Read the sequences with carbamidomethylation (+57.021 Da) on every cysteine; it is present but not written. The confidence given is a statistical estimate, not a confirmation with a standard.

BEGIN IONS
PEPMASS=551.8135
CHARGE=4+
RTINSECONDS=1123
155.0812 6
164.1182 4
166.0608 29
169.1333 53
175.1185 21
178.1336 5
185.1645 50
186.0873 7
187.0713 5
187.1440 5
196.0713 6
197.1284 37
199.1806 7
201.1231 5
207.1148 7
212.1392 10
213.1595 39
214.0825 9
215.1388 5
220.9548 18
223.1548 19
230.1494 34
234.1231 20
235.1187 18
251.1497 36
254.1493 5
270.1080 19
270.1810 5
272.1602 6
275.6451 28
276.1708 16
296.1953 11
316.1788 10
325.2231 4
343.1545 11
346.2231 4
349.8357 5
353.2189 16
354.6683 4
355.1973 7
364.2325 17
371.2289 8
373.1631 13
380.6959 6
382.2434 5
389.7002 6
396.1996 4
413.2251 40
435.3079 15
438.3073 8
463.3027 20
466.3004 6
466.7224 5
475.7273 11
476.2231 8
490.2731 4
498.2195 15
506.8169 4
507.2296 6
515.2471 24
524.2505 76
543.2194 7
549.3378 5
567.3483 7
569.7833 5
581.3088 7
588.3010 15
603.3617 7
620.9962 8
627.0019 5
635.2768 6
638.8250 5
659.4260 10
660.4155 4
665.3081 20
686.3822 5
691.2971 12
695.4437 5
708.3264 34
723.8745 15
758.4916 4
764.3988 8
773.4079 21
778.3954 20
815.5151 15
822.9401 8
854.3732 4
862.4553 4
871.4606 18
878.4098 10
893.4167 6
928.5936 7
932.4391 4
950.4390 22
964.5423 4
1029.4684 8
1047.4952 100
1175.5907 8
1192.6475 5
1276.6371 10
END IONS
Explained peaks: {"y1+": 175.1185, "y2+": 276.1708, "y3+": 413.2251, "y3++": 207.1148, "y4++": 275.6451, "y5+": 665.3081, "y6+": 778.3954, "y6++": 389.7002, "y7+": 893.4167, "y8+": 950.4390, "y8++": 475.7273, "y9+": 1047.4952, "y9++": 524.2505, "y9+++": 349.8357, "y10+": 1175.5907, "y10++": 588.3010, "y11+": 1276.6371, "y11++": 638.8250, "y13++": 723.8745, "y14++": 773.4079, "y15++": 822.9401, "y16++": 871.4606, "y16+++": 581.3088, "y17+++": 627.0019, "b2+": 213.1595, "b4+": 463.3027, "b6+": 659.4260, "b7+": 758.4916, "b8+": 815.5151, "b9+": 928.5936, "y3-NH3+": 396.1996, "y6-H2O++": 380.6959, "y8-H2O+": 932.4391, "y8-H2O++": 466.7224, "y9-H2O++": 515.2471, "y14-H2O++": 764.3988, "y16-H2O++": 862.4553, "a2+": 185.1645, "a4+": 435.3079, "internal PG": 155.0812, "internal PV-CO": 169.1333, "internal LT-CO": 187.1440, "internal PV": 197.1284, "internal TK-H2O": 212.1392, "internal LT": 215.1388, "internal IH-CO": 223.1548, "internal TK": 230.1494, "internal HP": 235.1187, "internal IH": 251.1497, "internal GLT-H2O": 254.1493, "internal PGD": 270.1080, "internal VGL": 270.1810, "internal GLT": 272.1602, "internal PVV": 296.1953, "internal PVVG": 353.2189, "internal LIH": 364.2325, "internal VGLT": 371.2289, "internal PVVGL": 466.3004, "internal PGDID": 498.2195, "internal PVVGLT": 567.3483, "internal PGDIDH": 635.2768}
Proposed sequence: VLIHPVVGLTKPGDIDHHTR, probability 99%
Elemental formula: C99H162N30O27
Calculated mass: 2203.2226 Da
Bond coverage: 18 of 19
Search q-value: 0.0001
Source protein: Sulfate adenylyltransferase (MET3, P08536)
Residues: 219-238
Observed mass: 2203.225 Da
Order not fixed by the main ion series: V1-L2

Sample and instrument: The sample was sourced from Saccharomyces cerevisiae. Sample details: strain: BY4741; material: anti-HA immunoprecipitate of cell lysate; genotype: rub1 deletion expressing HA-tagged yeast Rub1; treatment: anti-HA immunoprecipitation; medium: YPD; extract: in-gel tryptic digest. Proteins were subjected to digestion with trypsin. Acquired on Q Exactive HF with HCD.